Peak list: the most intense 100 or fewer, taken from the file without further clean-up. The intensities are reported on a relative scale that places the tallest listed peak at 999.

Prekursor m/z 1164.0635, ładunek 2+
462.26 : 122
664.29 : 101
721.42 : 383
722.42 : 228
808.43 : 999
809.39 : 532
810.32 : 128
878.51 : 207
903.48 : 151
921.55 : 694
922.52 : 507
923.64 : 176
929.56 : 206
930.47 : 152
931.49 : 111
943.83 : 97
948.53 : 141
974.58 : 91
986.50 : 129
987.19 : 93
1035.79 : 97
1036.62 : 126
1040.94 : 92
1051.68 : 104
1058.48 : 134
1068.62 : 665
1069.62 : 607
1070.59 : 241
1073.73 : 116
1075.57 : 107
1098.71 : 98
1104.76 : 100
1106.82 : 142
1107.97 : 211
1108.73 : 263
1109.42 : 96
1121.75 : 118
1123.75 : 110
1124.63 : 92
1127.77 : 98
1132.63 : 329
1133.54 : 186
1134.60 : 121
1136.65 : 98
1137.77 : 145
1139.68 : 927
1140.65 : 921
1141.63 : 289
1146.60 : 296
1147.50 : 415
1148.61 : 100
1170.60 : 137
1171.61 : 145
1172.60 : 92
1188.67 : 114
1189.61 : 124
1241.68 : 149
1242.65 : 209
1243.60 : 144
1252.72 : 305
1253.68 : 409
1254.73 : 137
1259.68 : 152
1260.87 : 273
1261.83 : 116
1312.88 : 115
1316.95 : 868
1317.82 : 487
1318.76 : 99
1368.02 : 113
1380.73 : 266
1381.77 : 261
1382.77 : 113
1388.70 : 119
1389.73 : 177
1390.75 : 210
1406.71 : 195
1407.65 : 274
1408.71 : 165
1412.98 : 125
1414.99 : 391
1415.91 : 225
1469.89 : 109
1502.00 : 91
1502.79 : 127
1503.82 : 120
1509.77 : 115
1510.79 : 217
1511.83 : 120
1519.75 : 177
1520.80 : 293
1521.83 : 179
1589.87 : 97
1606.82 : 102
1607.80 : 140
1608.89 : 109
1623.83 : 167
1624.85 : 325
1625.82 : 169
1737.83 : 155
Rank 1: EQVSM[Oxidation]LNEQIAFLSGSDSSIR, probability 0.99
Modified residues: oxidation on M5; Elemental formula: C97H159N27O37S; Monoisotopic mass: 2326.1111 Da; Error: +0.6 ppm; Bond coverage: 12 of 20; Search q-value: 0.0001; Source protein: Uncharacterized protein (CHLRE_17g720450v5, A0A2K3CQA7); Residues: 593-613; Neutral mass: 2326.112 Da; Order not shown by the fragments: E1-Q2, V3-L6, S16-D17, S18-R21
Fragment assignments: y4 at 462.26 | y6 at 664.29 | y7 at 721.42 | y7 iso1 at 722.42 | y8 at 808.43 | y8 iso1 at 809.39 | y9-H2O at 903.48 | y9 at 921.55 | y9 iso1 at 922.52 | b8-H2O at 929.56 | y19(2+) at 1035.79 | b9-NH3 at 1058.48 | y10 at 1068.62 | b9 at 1075.57 | y11 at 1139.68 | b10-H2O at 1170.60 | b10-NH3 at 1171.61 | b10-NH3 iso1 at 1172.60 | b10 at 1188.67 | b11-H2O at 1241.68 | b11-NH3 at 1242.65 | b11-NH3 iso1 at 1243.60 | y12 at 1252.72 | b11 at 1259.68 | y13 at 1380.73 | y13 iso1 at 1381.77 | b12-H2O at 1388.70 | b12-NH3 at 1389.73 | b12 at 1406.71 | b13-NH3 at 1502.79 | b13-NH3 iso1 at 1503.82 | y14 at 1509.77 | b13 at 1519.75 | b14 at 1606.82 | y15 at 1623.83

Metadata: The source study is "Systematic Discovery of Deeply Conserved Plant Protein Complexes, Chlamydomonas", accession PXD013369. The sample material stems from Chlamydomonas reinhardtii. Experimental condition: run type: fraction series; material: whole cells; fraction: 50. For digestion, trypsin was used. Fragmentation technique: CID. Low-resolution MS/MS; allow 0.5 m/z on fragment masses.